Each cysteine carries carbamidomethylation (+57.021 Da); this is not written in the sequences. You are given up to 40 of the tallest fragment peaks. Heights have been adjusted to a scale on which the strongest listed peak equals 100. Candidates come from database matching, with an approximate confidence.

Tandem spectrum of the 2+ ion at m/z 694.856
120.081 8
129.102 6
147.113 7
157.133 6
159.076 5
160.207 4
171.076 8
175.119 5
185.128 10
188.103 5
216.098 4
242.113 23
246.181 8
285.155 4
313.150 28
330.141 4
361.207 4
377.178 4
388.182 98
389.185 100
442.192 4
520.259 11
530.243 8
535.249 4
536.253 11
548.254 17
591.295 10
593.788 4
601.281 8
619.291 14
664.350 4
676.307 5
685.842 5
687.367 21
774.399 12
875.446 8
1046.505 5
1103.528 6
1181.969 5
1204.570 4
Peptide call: LATGGNTSPSAADVK
Confidence: firm, 99%
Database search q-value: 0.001
Taxon: Phaffia rhodozyma
Neutral mass: 1387.697 Da
Order taken from the database: L1-A2, G5-N6, P9-A12
Annotation: y1 147.11, y2 246.18, y3 361.21, y7 687.37, y8 774.40, y9 875.45, y11 1046.51, y12 1103.53, y13 1204.57, b2 185.13, y1-18 129.10, y13-18^2 593.79, a2 157.13, parent-18^2 685.84

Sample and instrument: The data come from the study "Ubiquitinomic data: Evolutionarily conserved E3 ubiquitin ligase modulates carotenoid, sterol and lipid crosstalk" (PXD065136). The sample was sourced from Phaffia rhodozyma. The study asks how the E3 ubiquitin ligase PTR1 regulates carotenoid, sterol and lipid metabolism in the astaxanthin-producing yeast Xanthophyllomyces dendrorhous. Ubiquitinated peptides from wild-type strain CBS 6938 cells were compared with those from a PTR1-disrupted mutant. Experimental condition: strain: CBS 6938; genotype: wild type; material: cells; time: 12 h culture; extract: K-ε-GG ubiquitin remnant peptide enrichment. The proteins were cleaved with trypsin. Run on Q Exactive HF-X, fragmented with HCD.